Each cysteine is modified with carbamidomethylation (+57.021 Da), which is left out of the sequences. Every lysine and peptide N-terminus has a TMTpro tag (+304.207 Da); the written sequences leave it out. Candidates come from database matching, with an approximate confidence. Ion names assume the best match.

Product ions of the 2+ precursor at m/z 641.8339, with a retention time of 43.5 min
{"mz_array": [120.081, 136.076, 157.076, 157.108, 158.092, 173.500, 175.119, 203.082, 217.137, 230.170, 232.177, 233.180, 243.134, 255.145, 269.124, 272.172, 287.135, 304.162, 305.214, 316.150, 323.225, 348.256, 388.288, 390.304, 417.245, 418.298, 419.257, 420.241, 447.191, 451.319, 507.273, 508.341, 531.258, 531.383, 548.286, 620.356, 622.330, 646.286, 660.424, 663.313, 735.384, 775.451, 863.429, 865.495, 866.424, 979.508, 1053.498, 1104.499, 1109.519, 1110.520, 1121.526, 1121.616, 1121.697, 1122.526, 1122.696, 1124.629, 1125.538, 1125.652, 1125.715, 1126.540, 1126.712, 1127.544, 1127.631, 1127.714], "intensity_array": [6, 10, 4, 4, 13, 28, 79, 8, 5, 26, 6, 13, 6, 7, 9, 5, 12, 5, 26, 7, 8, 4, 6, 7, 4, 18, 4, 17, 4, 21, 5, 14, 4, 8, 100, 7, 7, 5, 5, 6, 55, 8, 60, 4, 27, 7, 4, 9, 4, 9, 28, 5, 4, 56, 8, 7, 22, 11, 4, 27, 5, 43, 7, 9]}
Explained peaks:
175.119 → y_1
304.162 → y_2
417.245 → y_3
548.286 → y_4
663.313 → y_5
863.429 → y_7
420.241 → b_1
507.273 → b_2
620.356 → b_3
735.384 → b_4
866.424 → b_5
979.508 → b_6
157.108 → y_1-H2O
158.092 → y_1-NH3
287.135 → y_2-NH3
531.258 → y_4-NH3
646.286 → y_5-NH3
243.134 → internal-IE
316.150 → internal-SLD
447.191 → internal-SLDM
305.214 → intact tag
Rank 1: DSLDMIER (0.99)
Modifications: only the fixed ones
Formula: C47[13C]7H92N12[15N]2O19S
Theoretical neutral mass: 1281.6559 Da
Error: -2.1 ppm
Share of listed intensity explained: 47%
Bonds covered: 7 of 7
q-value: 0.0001
Source protein: Choline O-acetyltransferase (Chat, P32738)
Position in protein: 268-275
Protein's organism: Rattus norvegicus

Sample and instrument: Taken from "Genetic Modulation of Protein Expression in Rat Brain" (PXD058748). The sample analysed here came from Rattus norvegicus. The sample was digested using trypsin. MS/MS on Orbitrap Fusion, fragmentation by HCD.